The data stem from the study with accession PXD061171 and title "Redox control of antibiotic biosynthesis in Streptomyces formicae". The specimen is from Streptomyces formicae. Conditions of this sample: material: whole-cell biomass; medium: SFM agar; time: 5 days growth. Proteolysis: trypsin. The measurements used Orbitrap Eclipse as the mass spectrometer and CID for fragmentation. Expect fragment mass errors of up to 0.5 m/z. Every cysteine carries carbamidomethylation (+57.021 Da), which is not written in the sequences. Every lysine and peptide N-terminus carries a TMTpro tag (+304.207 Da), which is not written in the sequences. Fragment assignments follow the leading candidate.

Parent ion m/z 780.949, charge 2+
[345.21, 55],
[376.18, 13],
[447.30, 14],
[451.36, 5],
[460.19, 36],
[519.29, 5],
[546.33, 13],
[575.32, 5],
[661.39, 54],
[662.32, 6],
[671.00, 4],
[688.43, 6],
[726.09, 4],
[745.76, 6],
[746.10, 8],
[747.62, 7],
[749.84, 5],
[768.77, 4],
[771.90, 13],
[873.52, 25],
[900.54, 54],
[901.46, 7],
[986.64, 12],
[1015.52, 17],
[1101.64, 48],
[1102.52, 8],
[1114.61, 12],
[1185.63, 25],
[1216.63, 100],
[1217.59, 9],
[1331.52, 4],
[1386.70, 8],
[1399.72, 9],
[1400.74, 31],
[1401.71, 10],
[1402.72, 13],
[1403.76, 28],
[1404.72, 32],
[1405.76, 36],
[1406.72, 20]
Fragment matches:
  345.21 y3
  460.19 y4
  575.32 y5
  688.43 y6
  900.54 y8
  1015.52 y9
  1114.61 y10
  1185.63 y11
  376.18 b1
  447.30 b2
  546.33 b3
  661.39 b4
  873.52 b6
  986.64 b7
  1101.64 b8
  1216.63 b9
  1386.70 b11
  771.90 p-H2O 2+
  662.32 b4 iso1
  901.46 y8 iso1
  1102.52 b8 iso1
  1217.59 b9 iso1
Leading candidate: AAVDLVLDDGLR
Reliability: 99%
Modifications: only the fixed ones | Formula: C62[13C]7H118N16[15N]2O22 | Explained intensity: 70% | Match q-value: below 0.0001 | Measured neutral mass: 1559.883 Da